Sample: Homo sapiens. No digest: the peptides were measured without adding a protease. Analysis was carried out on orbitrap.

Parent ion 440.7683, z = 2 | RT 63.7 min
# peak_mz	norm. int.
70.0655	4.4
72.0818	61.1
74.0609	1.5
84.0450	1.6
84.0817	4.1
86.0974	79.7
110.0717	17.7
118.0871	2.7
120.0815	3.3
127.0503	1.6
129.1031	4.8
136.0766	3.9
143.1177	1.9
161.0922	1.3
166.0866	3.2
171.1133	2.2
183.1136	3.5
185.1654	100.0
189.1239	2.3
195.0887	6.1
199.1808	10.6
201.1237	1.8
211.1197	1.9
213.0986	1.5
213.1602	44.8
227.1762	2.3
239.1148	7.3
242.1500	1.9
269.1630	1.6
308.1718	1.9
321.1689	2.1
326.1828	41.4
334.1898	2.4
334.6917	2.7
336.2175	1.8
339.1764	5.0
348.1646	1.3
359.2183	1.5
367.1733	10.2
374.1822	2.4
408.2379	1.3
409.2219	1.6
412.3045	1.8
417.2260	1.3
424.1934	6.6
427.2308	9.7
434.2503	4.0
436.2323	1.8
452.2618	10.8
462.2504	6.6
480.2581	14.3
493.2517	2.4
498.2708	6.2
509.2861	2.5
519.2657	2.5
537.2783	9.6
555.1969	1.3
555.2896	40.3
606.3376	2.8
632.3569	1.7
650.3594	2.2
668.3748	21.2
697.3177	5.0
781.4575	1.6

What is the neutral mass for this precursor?
Using (m/z − 1.00728) × 2, the mass is 879.522 Da.

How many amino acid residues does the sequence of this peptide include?
Its length is 9 residues.

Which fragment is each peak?
imm V 72.0818; imm T 74.0609; imm L/I 86.0974; imm H 110.0717; y2-H2O 171.1133; a2 185.1654; y2 189.1239; internal-HG 195.0887; internal-LL-CO 199.1808; internal-TH-CO 211.1197; b2 213.1602; internal-LL 227.1762; internal-TH 239.1148; internal-LGA 242.1500; y3-H2O 308.1718; y3 326.1828; y7++ 334.6917; internal-GATH 367.1733; y4-H2O 409.2219; y4 427.2308; y5-H2O 480.2581; y5 498.2708; y6-H2O 537.2783; y6 555.2896; y7-H2O 650.3594; y7 668.3748; y8 781.4575

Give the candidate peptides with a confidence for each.
1. VLLGATHGL [confident, 99%]

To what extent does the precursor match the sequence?
We calculate m/z 440.7662, so the error is +4.8 ppm.

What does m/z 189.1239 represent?
At m/z 189.1239 the ion is y2, which denotes the last 2 residues (GL), charge 1+.

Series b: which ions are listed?
b2.